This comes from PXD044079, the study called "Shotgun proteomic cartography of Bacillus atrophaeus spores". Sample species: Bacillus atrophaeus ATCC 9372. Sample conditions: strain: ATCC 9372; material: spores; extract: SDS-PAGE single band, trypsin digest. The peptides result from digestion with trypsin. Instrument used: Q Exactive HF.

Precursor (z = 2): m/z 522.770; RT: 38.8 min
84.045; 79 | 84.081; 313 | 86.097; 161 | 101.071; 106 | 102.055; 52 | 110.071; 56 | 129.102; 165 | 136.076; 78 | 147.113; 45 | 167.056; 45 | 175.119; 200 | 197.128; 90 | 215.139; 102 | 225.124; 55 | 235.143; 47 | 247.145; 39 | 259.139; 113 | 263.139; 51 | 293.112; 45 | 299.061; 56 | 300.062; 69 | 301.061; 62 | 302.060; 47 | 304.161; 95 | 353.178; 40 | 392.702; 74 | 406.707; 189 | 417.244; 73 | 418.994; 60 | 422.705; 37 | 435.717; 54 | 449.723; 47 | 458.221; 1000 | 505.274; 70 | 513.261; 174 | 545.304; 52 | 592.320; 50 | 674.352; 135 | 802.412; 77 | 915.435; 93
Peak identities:
84.045  Imm-E-H2O
86.097  Imm-L/I
101.071  Imm-Q
102.055  a1
175.119  y1
215.139  a2
225.124  b2-H2O
304.161  y2
353.178  b3-H2O
392.702  y6-H2O²⁺
417.244  y3
545.304  y4
674.352  y5
802.412  y6
Proposed sequence: ELQEQIER (0.99)
PTMs: none
Theoretical neutral mass: 1043.5247 Da
Intensity explained: 30%
Backbone bonds with an ion: 6 of 7
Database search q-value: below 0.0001
Protein: Membrane endopeptidase (BATR1942_10750, A0ABM5LYW7)
Location: 502-509